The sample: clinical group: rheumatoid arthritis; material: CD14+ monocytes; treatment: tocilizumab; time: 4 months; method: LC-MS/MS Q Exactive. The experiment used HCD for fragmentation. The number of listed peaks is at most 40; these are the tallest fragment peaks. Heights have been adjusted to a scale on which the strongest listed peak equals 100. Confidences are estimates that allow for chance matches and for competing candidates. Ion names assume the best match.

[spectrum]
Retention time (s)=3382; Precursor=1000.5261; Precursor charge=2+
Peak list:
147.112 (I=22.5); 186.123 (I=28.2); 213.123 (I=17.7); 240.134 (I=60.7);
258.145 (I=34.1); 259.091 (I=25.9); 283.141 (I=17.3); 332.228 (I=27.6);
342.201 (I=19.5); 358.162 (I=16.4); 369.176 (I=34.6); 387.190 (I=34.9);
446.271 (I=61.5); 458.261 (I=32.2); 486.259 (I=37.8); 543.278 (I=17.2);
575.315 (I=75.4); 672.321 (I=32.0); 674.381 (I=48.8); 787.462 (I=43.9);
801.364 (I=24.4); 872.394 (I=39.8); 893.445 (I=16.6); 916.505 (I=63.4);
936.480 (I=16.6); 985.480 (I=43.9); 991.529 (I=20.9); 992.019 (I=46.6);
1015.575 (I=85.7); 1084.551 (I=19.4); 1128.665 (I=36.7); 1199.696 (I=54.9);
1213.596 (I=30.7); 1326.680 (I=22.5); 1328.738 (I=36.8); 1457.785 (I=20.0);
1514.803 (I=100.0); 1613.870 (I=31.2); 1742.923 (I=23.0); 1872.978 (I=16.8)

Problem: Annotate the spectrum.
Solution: 147.112 is y1+; 332.228 is y3+; 446.271 is y4+; 575.315 is y5+; 674.381 is y6+; 787.462 is y7+; 916.505 is y8+; 1015.575 is y9+; 1128.665 is y10+; 1199.696 is y11+; 1328.738 is y12+; 1457.785 is y13+; 1514.803 is y14+; 1613.870 is y15+; 1742.923 is y16+; 936.480 is y17++; 258.145 is b2+; 387.190 is b3+; 486.259 is b4+; 543.278 is b5+; 672.321 is b6+; 801.364 is b7+; 872.394 is b8+; 985.480 is b9+; 1084.551 is b10+; 1213.596 is b11+; 1326.680 is b12+; 240.134 is b2-H2O+; 369.176 is b3-H2O+; 458.261 is a4+; 991.529 is precursor-H2O++; 992.019 is precursor-NH3++; 186.123 is internal GK; 259.091 is internal EE; 342.201 is internal IVE; 358.162 is internal EEV

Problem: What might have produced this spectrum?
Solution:
  KEEVGEEAIVELVENGKK (99%)